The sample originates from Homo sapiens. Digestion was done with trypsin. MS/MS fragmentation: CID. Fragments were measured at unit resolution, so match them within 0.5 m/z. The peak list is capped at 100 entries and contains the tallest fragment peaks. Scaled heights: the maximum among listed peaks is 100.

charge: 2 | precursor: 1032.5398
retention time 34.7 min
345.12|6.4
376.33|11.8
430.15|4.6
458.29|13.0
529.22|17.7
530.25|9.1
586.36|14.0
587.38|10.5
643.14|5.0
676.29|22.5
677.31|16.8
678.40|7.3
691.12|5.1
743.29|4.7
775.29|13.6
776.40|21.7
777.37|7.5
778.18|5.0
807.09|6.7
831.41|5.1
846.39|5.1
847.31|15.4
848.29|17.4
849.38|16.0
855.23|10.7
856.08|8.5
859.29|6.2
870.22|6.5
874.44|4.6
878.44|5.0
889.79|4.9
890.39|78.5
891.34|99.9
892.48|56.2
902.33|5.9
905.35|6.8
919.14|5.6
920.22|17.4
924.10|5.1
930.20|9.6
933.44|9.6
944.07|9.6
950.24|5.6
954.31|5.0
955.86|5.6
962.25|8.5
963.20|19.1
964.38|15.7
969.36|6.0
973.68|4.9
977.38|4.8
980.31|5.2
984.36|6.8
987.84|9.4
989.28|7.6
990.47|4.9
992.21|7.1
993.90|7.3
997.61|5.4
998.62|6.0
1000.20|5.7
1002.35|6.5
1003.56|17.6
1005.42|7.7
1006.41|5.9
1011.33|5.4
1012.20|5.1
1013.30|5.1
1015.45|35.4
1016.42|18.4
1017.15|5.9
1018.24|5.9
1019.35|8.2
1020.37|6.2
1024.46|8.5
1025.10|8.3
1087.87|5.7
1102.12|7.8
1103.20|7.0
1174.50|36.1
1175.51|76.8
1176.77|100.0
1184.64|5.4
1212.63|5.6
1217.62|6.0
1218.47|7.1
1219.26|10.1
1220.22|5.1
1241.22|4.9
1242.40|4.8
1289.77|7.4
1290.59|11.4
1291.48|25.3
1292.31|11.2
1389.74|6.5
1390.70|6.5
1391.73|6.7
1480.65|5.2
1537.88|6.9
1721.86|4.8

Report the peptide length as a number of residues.
Residues: 14.

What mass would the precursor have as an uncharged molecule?
In daltons, 2063.065, from (m/z − 1.00728) × 2.

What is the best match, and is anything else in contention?
1. [TMT6plex]-DLAFVDPDDC[Carbamidomethyl]TPLK[TMT6plex] - secure

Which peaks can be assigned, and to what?
y1	376.33
y3	586.36
y5	847.31
y8	1174.50
b1	345.12
b2	458.29
b3	529.22
b4	676.29
b5	775.29
b6	890.39
b9	1217.62
b7-H2O	969.36
a2	430.15
p-NH3++	1024.46